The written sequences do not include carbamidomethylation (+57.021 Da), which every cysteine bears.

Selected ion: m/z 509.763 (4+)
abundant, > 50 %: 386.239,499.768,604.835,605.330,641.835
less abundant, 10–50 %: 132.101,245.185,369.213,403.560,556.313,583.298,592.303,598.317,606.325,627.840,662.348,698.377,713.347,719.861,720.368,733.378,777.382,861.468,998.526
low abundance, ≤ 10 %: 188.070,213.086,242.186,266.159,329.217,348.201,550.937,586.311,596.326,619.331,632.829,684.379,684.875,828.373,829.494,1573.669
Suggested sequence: KLSGPDDDPLHKQPRFW
Estimated probability: 99%
Calculated monoisotopic mass: 2035.0276 Da | From protein: Dipeptidyl peptidase 9 (Dpp9, Q8BVG4) | Organism: Mus musculus | Observed mass: 2035.023 Da
Explained peaks: 213.09 PD internal | 242.19 b2 | 266.16 HK internal | 329.22 b3 | 348.20 PLH internal | 369.21 b4-NH3 | 386.24 b4 | 403.56 y9 3+ | 499.77 y7 2+ | 550.94 y13 3+ | 556.31 y8 2+ | 596.33 y9-NH3 2+ | 598.32 b6 | 604.84 y9 2+ | 662.35 y10 2+ | 713.35 b7 | 719.86 y11 2+ | 720.37 y11 2+ M+1 | 733.38 y5 | 777.38 y12 2+ | 828.37 b8 | 861.47 y6 | 998.53 y7

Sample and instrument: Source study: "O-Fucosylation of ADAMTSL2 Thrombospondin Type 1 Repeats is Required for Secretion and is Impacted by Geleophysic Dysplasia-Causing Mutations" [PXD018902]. Sample from Mus musculus. Sample details: strain: HEK293T (expression host); material: purified recombinant ADAMTSL2-Myc-6xHis protein. The protease used was chymotrypsin. The mass spectrometer used was Q Exactive, with HCD as the fragmentation method.